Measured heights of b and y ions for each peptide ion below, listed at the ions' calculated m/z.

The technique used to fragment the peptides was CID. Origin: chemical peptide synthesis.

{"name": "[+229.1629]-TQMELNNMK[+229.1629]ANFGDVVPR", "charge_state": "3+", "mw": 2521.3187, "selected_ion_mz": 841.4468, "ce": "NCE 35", "mass_to_charge": [272.172, 331.218, 371.240, 452.238, 459.276, 470.309, 487.756, 585.336, 590.317, 642.357, 666.385, 719.360, 731.906, 774.918, 788.927, 789.425, 810.436, 832.444, 867.458, 902.490, 903.468, 940.992, 946.487, 967.012, 969.503, 974.505, 1027.016, 1032.532, 1060.529, 1076.550, 1096.561, 1126.084, 1174.611, 1191.570, 1331.763, 1462.804], "ab": [3, 2, 2, 1, 4, 32, 1, 3, 3, 6, 5, 11, 13, 18, 10, 10, 33, 14, 10, 15, 6, 6, 6, 4, 4, 8, 100, 8, 3, 17, 10, 21, 16, 3, 2, 2], "ion": ["y2", "b1", "y3", "y8^2", "b2", "y4", "y9^2", "y5", "b3", "y6", "y10^2", "b4", "y11^2", "b9^2", "y12^2", "y7", "b10^2", "b5", "b11^2", "y14^2", "y8", "b12^2", "b6", "y15^2", "b13^2", "y9", "b14^2", "y16^2", "b7", "b15^2", "y17^2", "b16^2", "b17^2", "b8", "y10", "y11"]}

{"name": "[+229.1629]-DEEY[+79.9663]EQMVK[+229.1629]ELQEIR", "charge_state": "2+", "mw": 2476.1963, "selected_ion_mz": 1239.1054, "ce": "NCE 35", "mass_to_charge": [345.197, 417.246, 474.240, 545.304, 572.848, 603.282, 622.382, 658.388, 687.902, 751.932, 787.431, 816.453, 846.312, 910.415, 937.968, 966.957, 975.355, 1002.489, 1030.986, 1067.010, 1095.508, 1103.413, 1144.689, 1152.050, 1243.757, 1333.522, 1374.798, 1502.856, 1631.899, 1690.780, 1819.823, 1874.928, 1932.907], "ab": [5, 2, 21, 10, 4, 19, 3, 33, 1, 10, 30, 8, 9, 6, 4, 7, 30, 6, 7, 16, 93, 87, 100, 31, 7, 23, 22, 32, 8, 15, 19, 9, 5], "ion": ["b1", "y3", "b2", "y4", "y7^2", "b3", "y8^2", "y5", "y9^2", "y10^2", "y6", "y11^2", "b4", "b10^2", "y12^2", "b11^2", "b5", "y13^2", "b12^2", "y14^2", "b13^2", "b6", "y7", "b14^2", "y8", "b8", "y9", "y10", "y11", "b9", "b10", "y12", "b11"]}

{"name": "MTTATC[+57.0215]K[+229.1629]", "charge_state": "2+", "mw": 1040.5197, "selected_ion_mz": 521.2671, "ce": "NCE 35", "mass_to_charge": [233.095, 334.143, 354.699, 376.276, 405.180, 455.747, 506.228, 536.306, 637.354, 666.259, 708.391, 809.439, 910.487], "ab": [9, 5, 3, 41, 86, 19, 28, 97, 100, 8, 36, 27, 3], "ion": ["b2", "b3", "y4^2", "y1", "b4", "y6^2", "b5", "y2", "y3", "b6", "y4", "y5", "y6"]}

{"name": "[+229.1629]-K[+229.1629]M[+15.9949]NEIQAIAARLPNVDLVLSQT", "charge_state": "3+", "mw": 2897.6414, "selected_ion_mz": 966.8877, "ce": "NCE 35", "mass_to_charge": [448.240, 489.278, 545.820, 547.309, 609.849, 645.368, 701.910, 737.429, 772.947, 775.420, 850.998, 907.540, 1013.088, 1062.622, 1085.584, 1120.135, 1176.677, 1198.668, 1218.692, 1226.212, 1282.754, 1326.270, 1354.769, 1425.806, 1496.843], "ab": [3, 1, 1, 1, 6, 6, 10, 11, 3, 3, 17, 24, 3, 12, 7, 28, 21, 1, 1, 100, 71, 22, 1, 3, 1], "ion": ["y4", "b4^2", "b5^2", "y5", "b6^2", "b7^2", "b8^2", "b9^2", "b10^2", "y7", "b11^2", "b12^2", "b14^2", "b15^2", "y10", "b16^2", "b17^2", "y11", "b6", "b18^2", "b19^2", "b20^2", "y12", "y13", "y14"]}